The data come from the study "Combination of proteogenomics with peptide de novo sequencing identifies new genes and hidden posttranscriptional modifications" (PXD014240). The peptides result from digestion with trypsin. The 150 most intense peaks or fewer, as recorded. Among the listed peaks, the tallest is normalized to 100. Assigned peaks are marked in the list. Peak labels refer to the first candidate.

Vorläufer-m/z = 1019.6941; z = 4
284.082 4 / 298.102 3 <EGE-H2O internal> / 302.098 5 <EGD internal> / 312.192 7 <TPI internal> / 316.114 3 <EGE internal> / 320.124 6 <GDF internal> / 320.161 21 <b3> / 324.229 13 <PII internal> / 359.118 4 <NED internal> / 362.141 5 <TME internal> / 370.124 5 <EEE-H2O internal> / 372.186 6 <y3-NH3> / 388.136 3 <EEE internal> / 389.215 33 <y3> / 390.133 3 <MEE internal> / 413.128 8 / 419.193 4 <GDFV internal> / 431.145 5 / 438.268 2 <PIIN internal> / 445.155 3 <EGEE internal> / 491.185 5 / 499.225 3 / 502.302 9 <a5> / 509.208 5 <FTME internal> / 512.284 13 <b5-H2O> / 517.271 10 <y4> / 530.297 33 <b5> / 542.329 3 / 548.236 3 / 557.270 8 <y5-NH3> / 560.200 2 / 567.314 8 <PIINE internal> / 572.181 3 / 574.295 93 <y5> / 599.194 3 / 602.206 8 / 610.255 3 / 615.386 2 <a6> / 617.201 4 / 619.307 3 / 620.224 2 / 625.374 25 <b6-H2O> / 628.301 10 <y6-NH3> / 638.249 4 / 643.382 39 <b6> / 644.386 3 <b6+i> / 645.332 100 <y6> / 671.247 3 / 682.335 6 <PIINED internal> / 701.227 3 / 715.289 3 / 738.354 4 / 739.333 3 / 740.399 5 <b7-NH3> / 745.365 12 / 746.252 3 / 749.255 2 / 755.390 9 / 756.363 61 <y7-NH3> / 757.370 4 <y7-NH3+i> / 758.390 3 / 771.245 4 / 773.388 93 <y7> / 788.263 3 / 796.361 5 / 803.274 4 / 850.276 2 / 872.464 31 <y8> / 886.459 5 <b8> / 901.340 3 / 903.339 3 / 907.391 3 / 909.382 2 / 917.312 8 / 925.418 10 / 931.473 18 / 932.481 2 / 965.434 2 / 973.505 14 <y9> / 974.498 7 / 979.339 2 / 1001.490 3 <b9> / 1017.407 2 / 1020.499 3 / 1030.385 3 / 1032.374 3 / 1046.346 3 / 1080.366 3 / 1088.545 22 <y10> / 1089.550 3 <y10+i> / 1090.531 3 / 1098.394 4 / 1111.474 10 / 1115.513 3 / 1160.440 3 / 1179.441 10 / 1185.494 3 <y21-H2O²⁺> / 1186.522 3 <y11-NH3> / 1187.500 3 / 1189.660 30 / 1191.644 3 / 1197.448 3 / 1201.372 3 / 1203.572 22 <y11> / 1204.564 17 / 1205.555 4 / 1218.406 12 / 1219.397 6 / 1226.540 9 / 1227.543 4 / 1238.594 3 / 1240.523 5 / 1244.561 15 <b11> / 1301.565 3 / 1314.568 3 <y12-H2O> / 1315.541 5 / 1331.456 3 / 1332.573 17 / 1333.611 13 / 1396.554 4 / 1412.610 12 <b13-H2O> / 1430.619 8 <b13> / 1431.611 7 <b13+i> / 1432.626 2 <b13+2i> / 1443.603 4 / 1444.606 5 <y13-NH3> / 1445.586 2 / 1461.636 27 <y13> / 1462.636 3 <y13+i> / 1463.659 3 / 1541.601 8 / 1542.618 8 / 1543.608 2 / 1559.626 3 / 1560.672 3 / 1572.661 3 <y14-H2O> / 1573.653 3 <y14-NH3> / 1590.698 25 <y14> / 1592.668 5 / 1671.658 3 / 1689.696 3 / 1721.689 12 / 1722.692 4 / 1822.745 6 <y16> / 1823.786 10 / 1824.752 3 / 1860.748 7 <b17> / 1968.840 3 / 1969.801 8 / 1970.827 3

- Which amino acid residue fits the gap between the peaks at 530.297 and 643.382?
  For a gap of 113.085, the match is leucine or isoleucine (L/I), with residue mass 113.084.

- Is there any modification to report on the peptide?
  No modification to report.

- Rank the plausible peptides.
  - FATPIINEDNEGEEEGDFVFTMEEEDDTVQAGQNQK 99%

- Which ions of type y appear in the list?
  y3, y4, y5, y6, y7, y8, y9, y10, y11, y13, y14 and y16.

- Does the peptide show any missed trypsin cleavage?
  No, none.

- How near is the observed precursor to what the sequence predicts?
  That is an error of +0.9 ppm, since the calculated m/z is 1019.6932.